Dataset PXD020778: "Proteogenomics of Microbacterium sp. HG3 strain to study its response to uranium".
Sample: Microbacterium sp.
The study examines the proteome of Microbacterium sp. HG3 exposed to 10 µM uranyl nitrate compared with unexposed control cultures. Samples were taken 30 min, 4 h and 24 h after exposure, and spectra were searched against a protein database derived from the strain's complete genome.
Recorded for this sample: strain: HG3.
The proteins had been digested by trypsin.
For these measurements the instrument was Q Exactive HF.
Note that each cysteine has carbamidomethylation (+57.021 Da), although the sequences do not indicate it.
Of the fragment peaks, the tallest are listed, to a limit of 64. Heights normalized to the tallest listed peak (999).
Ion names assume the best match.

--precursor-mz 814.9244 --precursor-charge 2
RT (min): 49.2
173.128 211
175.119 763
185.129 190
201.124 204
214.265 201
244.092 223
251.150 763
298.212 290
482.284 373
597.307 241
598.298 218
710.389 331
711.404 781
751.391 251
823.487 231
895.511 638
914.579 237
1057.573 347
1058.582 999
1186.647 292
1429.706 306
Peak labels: a_2 at 173.128 | y_1 at 175.119 | b_2 at 201.124 | int AIL at 298.212 | y_4 at 482.284 | y_5 at 597.307 | y_6 at 710.389 | y_7 at 823.487 | y_9 at 1057.573
Peptide matches:
* VTDQQYAILDGHLR	almost certain, 99%
PTMs: none
Elemental formula: C71H113N21O23
Calculated mass: 1627.8318 Da
Intensity explained: 37%